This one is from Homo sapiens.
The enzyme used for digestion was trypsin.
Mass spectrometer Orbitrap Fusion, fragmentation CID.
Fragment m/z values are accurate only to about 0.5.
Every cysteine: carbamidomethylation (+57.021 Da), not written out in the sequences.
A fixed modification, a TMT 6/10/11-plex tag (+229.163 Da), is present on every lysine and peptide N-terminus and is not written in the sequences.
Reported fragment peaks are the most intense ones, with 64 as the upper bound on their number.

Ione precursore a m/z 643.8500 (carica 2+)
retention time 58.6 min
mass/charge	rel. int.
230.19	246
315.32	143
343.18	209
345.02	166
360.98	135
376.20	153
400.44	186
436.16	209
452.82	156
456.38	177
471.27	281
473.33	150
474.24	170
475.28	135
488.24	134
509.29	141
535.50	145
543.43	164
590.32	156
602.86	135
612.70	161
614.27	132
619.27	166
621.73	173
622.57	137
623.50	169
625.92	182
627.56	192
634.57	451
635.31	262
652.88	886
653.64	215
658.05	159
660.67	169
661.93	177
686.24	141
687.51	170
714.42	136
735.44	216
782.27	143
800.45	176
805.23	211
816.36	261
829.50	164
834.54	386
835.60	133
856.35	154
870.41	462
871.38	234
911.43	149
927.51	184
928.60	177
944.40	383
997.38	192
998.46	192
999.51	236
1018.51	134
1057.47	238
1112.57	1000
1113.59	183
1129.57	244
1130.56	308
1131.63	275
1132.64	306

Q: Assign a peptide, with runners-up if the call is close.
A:
  IQYTVYDR [99%]

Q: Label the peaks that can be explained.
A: y6 (816.36), y7 (944.40), b1 (343.18), b2 (471.27), b4 (735.44), b5 (834.54), b7 (1112.57), y3-NH3 (436.16), a1 (315.32), prec-H2O++ (634.57), b5 isotope (835.60), b7 isotope (1113.59)